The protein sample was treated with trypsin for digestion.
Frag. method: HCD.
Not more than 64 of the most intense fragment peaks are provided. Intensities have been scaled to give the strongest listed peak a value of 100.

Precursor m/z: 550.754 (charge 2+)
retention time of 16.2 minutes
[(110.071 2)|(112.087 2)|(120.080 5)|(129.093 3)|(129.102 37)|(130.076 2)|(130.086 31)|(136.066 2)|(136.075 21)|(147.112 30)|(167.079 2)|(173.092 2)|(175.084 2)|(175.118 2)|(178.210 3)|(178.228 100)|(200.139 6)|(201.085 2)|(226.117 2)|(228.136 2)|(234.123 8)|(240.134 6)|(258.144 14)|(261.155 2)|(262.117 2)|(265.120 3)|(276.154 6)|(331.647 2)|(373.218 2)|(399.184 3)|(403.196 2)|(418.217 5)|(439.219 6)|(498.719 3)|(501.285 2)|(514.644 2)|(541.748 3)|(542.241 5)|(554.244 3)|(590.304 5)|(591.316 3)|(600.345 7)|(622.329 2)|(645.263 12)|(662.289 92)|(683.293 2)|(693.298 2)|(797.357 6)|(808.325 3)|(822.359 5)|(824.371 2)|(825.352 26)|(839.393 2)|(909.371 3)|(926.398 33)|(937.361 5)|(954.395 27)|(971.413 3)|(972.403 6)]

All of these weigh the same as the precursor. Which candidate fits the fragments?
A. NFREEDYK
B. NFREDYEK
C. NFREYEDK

The answer is B.

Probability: 99%
Fragment assignments: 112.09 (Imm-R-NH3), 120.08 (Imm-F), 129.10 (y1-H2O+), 130.09 (y1-NH3+), 136.08 (Imm-Y), 147.11 (y1+), 234.12 (a2+), 258.14 (y2-H2O+), 262.12 (b2+), 276.15 (y2+), 331.65 (b5++), 418.22 (b3+), 439.22 (y3+), 541.75 (p-H2O++), 542.24 (p-NH3++), 554.24 (y4+), 645.26 (b5-NH3+), 662.29 (b5+), 683.29 (y5+), 797.36 (a6+), 808.33 (b6-NH3+), 822.36 (y6-NH3+), 825.35 (b6+), 839.39 (y6+), 926.40 (a7+), 937.36 (b7-NH3+), 954.40 (b7+)